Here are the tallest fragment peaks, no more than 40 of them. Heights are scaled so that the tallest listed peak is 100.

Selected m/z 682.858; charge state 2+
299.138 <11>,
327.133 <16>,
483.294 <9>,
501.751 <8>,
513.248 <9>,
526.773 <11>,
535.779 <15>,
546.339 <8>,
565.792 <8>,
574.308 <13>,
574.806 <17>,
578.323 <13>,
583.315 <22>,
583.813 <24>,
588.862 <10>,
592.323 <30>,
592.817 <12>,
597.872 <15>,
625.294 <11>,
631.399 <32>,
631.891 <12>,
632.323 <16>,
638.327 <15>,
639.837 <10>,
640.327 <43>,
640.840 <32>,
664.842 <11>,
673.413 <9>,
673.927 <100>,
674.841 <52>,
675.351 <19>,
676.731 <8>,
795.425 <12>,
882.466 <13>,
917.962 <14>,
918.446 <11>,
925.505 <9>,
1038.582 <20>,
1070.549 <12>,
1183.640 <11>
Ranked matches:
1. YYINKISSTLY 0.99
Modified residues: none | Matched intensity: 30% | Backbone bonds with an ion: 6 of 10 | Protein: Dolichyl-diphosphooligosaccharide--protein glycosyltransferase subunit KCP2 (KRTCAP2, Q8N6L1) | Protein positions: 106-116 | Species: Homo sapiens | Measured neutral mass: 1363.701 Da | Order taken from the database: N4-I6, S8-T9
What each peak is: y8 = 925.51, y9 = 1038.58, b2 = 327.13, b6 = 795.43, b7 = 882.47, b9 = 1070.55, b9(2+) = 535.78, b10 = 1183.64, b10(2+) = 592.32, y10-17(2+) = 592.82, b9-18(2+) = 526.77, b10-18(2+) = 583.32, b10-17(2+) = 583.81, a2 = 299.14

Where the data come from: The analysed material came from Homo sapiens. Cell lysis, HLA class I capture with W6/32 or HLA-DR capture with L243 on Protein A Sepharose, acetic acid elution, MWCO filtration, C18 StageTip desalting; nanoLC-MS/MS on in-house C18 columns, Orbitrap Elite (patients) or Fusion Lumos (cell lines). Conditions of this sample: material: peripheral blood mononuclear cells; clinical group: acute myeloid leukemia; extract: HLA-bound peptides (immunoprecipitation). Data were acquired on peptides that had not been treated with a protease. Fragmentation by CID.